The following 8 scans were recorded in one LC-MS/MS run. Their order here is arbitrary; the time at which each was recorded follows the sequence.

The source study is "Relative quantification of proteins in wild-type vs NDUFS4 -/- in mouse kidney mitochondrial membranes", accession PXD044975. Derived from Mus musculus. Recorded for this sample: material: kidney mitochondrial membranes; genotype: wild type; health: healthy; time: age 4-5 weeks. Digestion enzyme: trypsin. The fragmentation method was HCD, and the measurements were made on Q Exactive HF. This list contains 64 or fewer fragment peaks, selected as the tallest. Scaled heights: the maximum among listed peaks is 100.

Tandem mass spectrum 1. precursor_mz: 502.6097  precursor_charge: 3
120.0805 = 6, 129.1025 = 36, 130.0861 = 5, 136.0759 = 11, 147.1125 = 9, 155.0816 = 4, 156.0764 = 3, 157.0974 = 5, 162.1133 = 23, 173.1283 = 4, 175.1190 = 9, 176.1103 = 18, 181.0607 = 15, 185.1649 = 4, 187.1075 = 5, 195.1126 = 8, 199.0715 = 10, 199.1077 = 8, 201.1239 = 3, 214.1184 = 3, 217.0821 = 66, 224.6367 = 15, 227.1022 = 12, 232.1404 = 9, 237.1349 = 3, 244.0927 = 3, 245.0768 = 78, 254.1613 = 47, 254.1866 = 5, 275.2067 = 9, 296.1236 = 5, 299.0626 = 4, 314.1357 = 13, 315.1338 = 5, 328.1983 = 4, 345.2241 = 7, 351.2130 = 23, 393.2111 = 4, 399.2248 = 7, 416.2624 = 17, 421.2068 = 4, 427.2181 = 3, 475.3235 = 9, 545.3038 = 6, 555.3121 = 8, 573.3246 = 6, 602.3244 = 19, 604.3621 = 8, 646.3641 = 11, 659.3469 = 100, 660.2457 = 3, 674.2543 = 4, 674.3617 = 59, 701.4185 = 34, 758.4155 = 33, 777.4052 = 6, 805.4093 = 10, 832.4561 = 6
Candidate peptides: {"RPPPPEMPESLKK": 0.99}
Peak labels:
ion	m/z
y1	147.1125
y2	275.2067
y4	475.3235
y5	604.3621
y6	701.4185
y7	832.4561
b2	254.1613
b3	351.2130
b3++	176.1103
b4++	224.6367
b6	674.3617
b7	805.4093
y1-H2O	129.1025
y1-NH3	130.0861
b2-NH3	237.1349
a6	646.3641
a7	777.4052
int(PES-H2O)	296.1236
int(PES)	314.1357
int(PPPE)	421.2068
int(PESL)	427.2181
int(PESLK)	555.3121
tR = 20.3 min

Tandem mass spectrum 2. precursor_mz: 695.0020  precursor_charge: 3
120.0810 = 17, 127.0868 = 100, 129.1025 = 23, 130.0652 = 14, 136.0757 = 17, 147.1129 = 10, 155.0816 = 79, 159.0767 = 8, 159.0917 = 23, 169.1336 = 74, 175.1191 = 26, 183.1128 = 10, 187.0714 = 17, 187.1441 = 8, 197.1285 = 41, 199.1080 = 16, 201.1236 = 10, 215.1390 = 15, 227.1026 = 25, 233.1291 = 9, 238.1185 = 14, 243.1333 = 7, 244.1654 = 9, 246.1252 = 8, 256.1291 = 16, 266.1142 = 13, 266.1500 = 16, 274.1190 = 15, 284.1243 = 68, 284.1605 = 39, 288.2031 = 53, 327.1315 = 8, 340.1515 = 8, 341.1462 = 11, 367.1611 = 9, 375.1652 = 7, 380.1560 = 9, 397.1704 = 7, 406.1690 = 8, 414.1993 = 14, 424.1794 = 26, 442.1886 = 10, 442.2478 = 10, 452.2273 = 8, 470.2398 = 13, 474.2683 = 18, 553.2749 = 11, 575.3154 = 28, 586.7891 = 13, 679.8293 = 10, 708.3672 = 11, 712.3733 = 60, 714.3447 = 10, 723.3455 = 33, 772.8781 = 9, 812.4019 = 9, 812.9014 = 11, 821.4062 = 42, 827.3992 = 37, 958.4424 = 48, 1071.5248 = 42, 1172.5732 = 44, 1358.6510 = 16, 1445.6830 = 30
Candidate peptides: {"GPEGTPVSWTLMDHTGELR": 0.99}
Peak labels:
ion	m/z
y1	175.1191
y2	288.2031
y4	474.2683
y5	575.3154
y6	712.3733
y7	827.3992
y7++	414.1993
y8	958.4424
y9	1071.5248
y10	1172.5732
y10++	586.7891
y11	1358.6510
y11++	679.8293
y12	1445.6830
y12++	723.3455
y13++	772.8781
y14++	821.4062
b2	155.0816
b3	284.1243
b4	341.1462
b5	442.1886
y12-H2O++	714.3447
y14-H2O++	812.4019
b3-H2O	266.1142
b5-H2O	424.1794
a2	127.0868
a3	256.1291
int(GT)	159.0767
int(PV-CO)	169.1336
int(EG)	187.0714
int(TL-CO)	187.1441
int(PV)	197.1285
int(TP)	199.1080
int(TL)	215.1390
int(PE)	227.1026
int(EL)	243.1333
int(SW-CO)	246.1252
int(PVS-H2O)	266.1500
int(SW)	274.1190
int(PVS)	284.1605
int(SWT)	375.1652
int(PVSW)	470.2398
Imm-W	159.0917
y14-H2O++ M+1	812.9014
tR = 46.2 min

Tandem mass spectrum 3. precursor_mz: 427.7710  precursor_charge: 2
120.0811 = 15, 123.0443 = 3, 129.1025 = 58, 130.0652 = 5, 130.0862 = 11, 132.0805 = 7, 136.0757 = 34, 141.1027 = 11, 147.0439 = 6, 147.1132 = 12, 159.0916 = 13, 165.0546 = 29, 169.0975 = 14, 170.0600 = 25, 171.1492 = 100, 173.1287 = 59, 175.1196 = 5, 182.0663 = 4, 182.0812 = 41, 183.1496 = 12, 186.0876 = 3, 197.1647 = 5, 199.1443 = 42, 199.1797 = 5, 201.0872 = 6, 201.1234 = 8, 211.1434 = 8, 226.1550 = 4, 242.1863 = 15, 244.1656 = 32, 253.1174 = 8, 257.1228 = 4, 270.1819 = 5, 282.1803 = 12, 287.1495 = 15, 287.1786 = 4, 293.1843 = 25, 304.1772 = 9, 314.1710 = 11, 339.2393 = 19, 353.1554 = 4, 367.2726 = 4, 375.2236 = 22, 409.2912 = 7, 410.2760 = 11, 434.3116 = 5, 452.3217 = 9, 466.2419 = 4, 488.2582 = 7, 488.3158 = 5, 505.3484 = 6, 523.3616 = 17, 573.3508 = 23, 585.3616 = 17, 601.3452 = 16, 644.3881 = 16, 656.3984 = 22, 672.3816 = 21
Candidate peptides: {"VVAPLKLD": 0.90}
Peak labels:
ion	m/z
y3	375.2236
y5	585.3616
y5++	293.1843
y6	656.3984
b2	199.1443
b3	270.1819
a2	171.1492
a3	242.1863
int(APL)	282.1803
int(PLK)	339.2393
int(APLK)	410.2760
int(PLKL)	452.3217
tR = 32.1 min

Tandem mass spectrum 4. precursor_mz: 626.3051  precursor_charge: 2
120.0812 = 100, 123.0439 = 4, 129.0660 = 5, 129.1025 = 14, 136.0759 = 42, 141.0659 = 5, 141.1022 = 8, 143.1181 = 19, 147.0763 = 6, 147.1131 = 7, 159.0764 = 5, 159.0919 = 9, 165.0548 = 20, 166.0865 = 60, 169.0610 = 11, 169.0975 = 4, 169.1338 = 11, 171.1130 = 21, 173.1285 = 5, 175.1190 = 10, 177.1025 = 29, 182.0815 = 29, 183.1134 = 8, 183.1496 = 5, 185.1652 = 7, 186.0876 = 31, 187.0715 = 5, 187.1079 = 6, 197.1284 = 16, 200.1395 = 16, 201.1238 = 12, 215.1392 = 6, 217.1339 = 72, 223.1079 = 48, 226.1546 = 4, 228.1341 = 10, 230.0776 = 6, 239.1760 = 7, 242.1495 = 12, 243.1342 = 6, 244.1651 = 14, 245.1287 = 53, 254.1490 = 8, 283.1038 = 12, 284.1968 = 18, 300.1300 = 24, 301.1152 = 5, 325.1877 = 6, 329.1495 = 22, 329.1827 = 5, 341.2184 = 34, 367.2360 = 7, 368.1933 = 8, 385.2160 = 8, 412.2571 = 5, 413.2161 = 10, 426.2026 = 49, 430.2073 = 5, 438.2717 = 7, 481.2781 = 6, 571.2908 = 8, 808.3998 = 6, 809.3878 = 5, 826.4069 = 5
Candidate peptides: {"GQNILDGGAPFY": 0.99}
Peak labels:
ion	m/z
y1	182.0815
y2	329.1495
y3	426.2026
b2	186.0876
b3	300.1300
b4	413.2161
b9	826.4069
b2-NH3	169.0610
b3-NH3	283.1038
b9-H2O	808.3998
b9-NH3	809.3878
int(DGG)	230.0776
int(DGGA)	301.1152
int(NIL)	341.2184
Imm-F	120.0812
Imm-Y	136.0759
tR = 54.7 min

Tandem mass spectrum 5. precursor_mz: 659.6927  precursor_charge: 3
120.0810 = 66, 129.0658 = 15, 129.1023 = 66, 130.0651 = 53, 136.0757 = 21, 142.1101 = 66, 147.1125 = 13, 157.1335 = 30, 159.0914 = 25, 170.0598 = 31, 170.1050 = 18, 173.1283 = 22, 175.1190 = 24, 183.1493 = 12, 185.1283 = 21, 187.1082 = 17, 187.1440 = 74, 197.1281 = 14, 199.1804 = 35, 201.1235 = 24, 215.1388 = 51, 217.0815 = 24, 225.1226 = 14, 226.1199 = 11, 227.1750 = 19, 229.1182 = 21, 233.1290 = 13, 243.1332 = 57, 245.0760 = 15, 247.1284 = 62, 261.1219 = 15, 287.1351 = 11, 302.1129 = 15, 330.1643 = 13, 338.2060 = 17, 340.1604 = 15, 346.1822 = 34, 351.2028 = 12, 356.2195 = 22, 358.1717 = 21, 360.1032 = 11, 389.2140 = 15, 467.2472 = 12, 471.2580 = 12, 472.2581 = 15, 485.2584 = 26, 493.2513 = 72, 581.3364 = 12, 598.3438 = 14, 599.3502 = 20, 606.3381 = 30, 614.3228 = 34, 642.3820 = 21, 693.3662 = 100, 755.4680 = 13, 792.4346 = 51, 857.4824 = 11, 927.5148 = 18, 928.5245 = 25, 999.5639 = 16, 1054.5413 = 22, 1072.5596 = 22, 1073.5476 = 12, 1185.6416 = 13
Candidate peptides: {"KATDLLLDDSLVSLFGNR": 0.99}
Peak labels:
ion	m/z
y1	175.1190
y3	346.1822
y4	493.2513
y4++	247.1284
y5	606.3381
y6	693.3662
y7	792.4346
b6	642.3820
b7	755.4680
b10	1072.5596
b11	1185.6416
b10-H2O	1054.5413
int(TDL)	330.1643
Imm-F	120.0810
tR = 62.7 min

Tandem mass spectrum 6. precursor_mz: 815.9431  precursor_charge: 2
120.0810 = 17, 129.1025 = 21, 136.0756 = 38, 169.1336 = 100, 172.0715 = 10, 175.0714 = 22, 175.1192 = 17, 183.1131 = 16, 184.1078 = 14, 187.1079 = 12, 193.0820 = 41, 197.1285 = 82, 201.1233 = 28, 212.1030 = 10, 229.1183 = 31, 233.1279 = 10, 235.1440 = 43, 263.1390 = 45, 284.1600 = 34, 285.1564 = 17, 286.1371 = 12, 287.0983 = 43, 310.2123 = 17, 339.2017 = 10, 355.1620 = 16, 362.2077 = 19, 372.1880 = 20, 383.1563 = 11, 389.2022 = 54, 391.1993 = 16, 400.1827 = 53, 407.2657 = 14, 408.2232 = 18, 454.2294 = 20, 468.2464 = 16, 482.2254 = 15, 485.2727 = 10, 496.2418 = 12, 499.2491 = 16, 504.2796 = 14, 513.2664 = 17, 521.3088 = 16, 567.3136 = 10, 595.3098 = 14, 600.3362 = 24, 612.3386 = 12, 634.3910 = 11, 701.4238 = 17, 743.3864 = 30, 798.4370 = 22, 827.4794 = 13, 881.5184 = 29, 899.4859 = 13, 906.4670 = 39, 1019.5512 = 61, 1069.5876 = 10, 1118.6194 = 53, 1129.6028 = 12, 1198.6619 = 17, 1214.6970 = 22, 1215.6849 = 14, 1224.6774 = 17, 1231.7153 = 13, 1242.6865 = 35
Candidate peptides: {"IDGNLVIRPYTPVSS": 0.99}
Peak labels:
ion	m/z
y2	193.0820
y4	389.2022
y8	906.4670
y9	1019.5512
y10	1118.6194
b2	229.1183
b3	286.1371
b4	400.1827
b5	513.2664
b6	612.3386
b8	881.5184
b11	1242.6865
y2-H2O	175.0714
b4-NH3	383.1563
b5-NH3	496.2418
b6-NH3	595.3098
b11-H2O	1224.6774
a2	201.1233
a4	372.1880
a5	485.2727
int(PVS)	284.1600
int(GNL)	285.1564
int(DGN)	287.0983
Imm-Y	136.0756
tR = 43.4 min

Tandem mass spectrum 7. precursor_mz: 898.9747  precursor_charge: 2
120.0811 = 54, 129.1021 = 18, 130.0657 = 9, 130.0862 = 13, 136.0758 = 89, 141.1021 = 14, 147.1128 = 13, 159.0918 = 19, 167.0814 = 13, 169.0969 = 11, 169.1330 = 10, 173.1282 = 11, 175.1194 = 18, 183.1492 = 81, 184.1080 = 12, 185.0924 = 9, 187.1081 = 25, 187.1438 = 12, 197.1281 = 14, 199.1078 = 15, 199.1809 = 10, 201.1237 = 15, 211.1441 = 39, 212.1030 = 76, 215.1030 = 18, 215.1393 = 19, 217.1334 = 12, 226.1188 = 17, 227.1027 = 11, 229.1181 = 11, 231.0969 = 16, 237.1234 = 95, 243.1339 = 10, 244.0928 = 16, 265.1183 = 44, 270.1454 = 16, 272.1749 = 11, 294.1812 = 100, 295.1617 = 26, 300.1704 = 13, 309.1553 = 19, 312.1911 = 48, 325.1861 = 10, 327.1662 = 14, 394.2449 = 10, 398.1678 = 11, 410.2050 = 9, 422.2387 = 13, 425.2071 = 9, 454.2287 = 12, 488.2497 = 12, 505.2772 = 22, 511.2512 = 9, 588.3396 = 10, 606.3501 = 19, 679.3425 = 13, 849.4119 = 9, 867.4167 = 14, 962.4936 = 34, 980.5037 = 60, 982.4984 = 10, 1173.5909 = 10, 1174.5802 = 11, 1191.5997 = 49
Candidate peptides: {"TPAPSPQTSLPNPITYL": 0.99}
Peak labels:
ion	m/z
y2	295.1617
y5	606.3501
b2	199.1078
b3	270.1454
b5	454.2287
b7	679.3425
b9	867.4167
b10	980.5037
b12	1191.5997
y5-H2O	588.3396
b9-H2O	849.4119
b10-H2O	962.4936
b12-H2O	1173.5909
b12-NH3	1174.5802
int(PIT-H2O)	294.1812
int(PNP)	309.1553
int(PIT)	312.1911
int(LPN)	325.1861
int(PQT)	327.1662
int(PSPQ)	410.2050
int(LPNP)	422.2387
int(PSPQT)	511.2512
Imm-Y	136.0758
tR = 62.0 min

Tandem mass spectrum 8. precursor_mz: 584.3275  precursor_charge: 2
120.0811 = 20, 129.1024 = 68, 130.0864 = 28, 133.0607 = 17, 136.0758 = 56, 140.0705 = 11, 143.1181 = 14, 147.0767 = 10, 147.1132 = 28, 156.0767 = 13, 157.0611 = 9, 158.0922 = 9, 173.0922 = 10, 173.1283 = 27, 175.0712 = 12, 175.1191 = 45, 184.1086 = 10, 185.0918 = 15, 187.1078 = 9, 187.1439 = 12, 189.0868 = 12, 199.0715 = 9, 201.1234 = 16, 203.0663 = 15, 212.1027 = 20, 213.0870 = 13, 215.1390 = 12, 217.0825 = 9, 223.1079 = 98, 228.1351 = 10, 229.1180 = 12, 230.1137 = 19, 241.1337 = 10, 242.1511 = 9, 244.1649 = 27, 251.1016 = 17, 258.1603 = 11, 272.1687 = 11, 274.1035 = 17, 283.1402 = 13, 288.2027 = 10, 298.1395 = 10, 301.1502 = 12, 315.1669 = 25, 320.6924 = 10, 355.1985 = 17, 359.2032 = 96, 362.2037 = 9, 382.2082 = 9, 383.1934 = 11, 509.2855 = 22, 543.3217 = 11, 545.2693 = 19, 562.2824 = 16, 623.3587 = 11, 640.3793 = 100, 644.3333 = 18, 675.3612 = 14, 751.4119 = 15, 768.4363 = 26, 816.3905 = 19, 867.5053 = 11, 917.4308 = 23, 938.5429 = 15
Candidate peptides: {"QTAVQPPATVR": 0.99}
Peak labels:
ion	m/z
y1	175.1191
y5	543.3217
y5++	272.1687
y6	640.3793
y6++	320.6924
y7	768.4363
y8	867.5053
y9	938.5429
b2	230.1137
b3	301.1502
y1-NH3	158.0922
y7-NH3	751.4119
b2-H2O	212.1027
b2-NH3	213.0870
b3-H2O	283.1402
b4-H2O	382.2082
b4-NH3	383.1934
tR = 19.6 min